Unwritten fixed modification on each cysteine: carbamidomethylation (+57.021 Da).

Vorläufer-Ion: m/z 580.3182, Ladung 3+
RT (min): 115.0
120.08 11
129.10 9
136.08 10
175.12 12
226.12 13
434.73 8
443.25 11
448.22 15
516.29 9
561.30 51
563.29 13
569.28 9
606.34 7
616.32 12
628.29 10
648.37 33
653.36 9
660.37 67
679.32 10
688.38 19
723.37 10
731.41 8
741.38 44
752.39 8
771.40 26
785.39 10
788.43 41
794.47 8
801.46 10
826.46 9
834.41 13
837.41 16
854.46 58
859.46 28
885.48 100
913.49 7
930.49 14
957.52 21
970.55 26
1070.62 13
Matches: {"SPEKGELLPQVLESGR": "99%"}
Error: +3.8 ppm
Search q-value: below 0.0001
Protein match: NPL4 family protein (BN1205_018790, B9PI69)
Position in protein: 374-389
Taxon: Toxoplasma gondii
Precursor neutral mass: 1737.933 Da
Order not fixed by the main ion series: P2-E6, E13-G15
Labelled peaks: 175.12 [y1+ +R]; 448.22 [y4+ +ESG]; 561.30 [y5+ +L]; 660.37 [y6+ +V]; 788.43 [y7+ +Q]; 885.48 [y8+ +P]; 443.25 [y8++]; 826.46 [y15++]; 628.29 [b6+]; 741.38 [b7+ +L]; 854.46 [b8+ +L]; 771.40 [y7-NH3+]; 434.73 [y8-NH3++]; 723.37 [b7-H2O+]; 226.12 [PQ internal]

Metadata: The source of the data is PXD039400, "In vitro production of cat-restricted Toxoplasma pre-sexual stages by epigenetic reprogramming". Species in the dataset: Homo sapiens and Toxoplasma gondii RH. The sample: strain: RH AP2XII-1 mAID / AP2XI-2 mAID; material: infected human foreskin fibroblast cells; genotype: AP2XII-1 and AP2XI-2 conditional double knockdown (auxin-inducible degron); treatment: indole-3-acetic acid (AP2 depletion); time: 48 h; medium: DMEM with 10% fetal bovine serum. Proteins were subjected to digestion with trypsin. What were the spectra measured on? Q Exactive HF.